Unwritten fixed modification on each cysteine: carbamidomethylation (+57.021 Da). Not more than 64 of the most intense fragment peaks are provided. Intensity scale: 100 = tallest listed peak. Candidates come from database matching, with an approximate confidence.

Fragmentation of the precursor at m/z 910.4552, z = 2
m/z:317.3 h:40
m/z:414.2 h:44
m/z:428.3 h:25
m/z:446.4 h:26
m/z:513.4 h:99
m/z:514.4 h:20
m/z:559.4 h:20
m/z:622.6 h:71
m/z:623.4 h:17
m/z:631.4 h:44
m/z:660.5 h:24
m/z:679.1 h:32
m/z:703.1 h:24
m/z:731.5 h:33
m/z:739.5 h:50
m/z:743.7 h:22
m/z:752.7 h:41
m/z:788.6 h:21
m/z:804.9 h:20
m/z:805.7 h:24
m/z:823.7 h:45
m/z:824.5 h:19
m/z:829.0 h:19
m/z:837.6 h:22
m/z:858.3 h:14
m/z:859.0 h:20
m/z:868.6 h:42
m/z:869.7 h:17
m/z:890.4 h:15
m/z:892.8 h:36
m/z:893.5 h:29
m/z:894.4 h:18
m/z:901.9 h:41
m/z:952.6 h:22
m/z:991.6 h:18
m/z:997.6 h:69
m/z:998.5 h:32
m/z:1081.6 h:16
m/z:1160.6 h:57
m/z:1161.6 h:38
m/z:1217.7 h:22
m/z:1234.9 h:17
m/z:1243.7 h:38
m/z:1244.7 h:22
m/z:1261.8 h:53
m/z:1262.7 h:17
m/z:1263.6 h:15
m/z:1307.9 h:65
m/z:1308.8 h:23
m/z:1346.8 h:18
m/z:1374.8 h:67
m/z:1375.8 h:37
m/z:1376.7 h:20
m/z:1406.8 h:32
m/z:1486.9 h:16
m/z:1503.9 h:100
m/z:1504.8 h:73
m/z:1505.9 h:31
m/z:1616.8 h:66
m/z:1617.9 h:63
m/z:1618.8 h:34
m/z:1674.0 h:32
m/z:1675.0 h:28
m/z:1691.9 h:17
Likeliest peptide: RQEVPEEEYTIELGK (prob. 99%)
PTMs: none
Calculated monoisotopic mass: 1818.9000 Da
Mass error: -2.3 ppm
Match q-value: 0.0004
From protein: Pyruvate dehydrogenase E1 component subunit beta (pdhB, P21882)
Position in protein: 181-195
Protein's organism: Bacillus subtilis
Measured neutral mass: 1818.896 Da
Cleavage: one end was not made by the enzyme
Matched peaks:
* 317.3 = y(3)
* 446.4 = y(4)
* 559.4 = y(5)
* 660.5 = y(6)
* 823.7 = y(7)
* 952.6 = y(8)
* 1081.6 = y(9)
* 1307.9 = y(11)
* 1406.8 = y(12)
* 414.2 = b(3)
* 513.4 = b(4)
* 739.5 = b(6)
* 868.6 = b(7)
* 997.6 = b(8)
* 1160.6 = b(9)
* 1261.8 = b(10)
* 631.4 = b(10)++
* 1374.8 = b(11)
* 1503.9 = b(12)
* 752.7 = b(12)++
* 1616.8 = b(13)
* 1674.0 = b(14)
* 837.6 = b(14)++
* 428.3 = y(4)-H2O
* 805.7 = y(7)-H2O
* 1243.7 = b(10)-H2O
* 1486.9 = b(12)-NH3
* 1346.8 = a(11)
* 901.9 = prec-H2O++
* 514.4 = b(4) isotope
* 824.5 = y(7) isotope
* 869.7 = b(7) isotope
* 998.5 = b(8) isotope
* 1161.6 = b(9) isotope
* 1262.7 = b(10) isotope
* 1308.8 = y(11) isotope
* 1375.8 = b(11) isotope
* 1504.8 = b(12) isotope
* 1617.9 = b(13) isotope
* 1675.0 = b(14) isotope

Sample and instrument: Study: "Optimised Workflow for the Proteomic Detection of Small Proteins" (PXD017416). Derived from Bacillus subtilis subsp. subtilis str. 168. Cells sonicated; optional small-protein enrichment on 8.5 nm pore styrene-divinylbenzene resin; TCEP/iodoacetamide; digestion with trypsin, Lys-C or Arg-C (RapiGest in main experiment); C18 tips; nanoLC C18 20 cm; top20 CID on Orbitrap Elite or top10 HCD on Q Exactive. Conditions of this sample: strain: 168 trp+; material: cells (intracellular proteins); extract: Lys-C digest; method: LTQ Orbitrap Elite, CID. Enzyme used for proteolysis: trypsin. The peptide ions were fragmented by CID. Expect fragment mass errors of up to 0.5 m/z.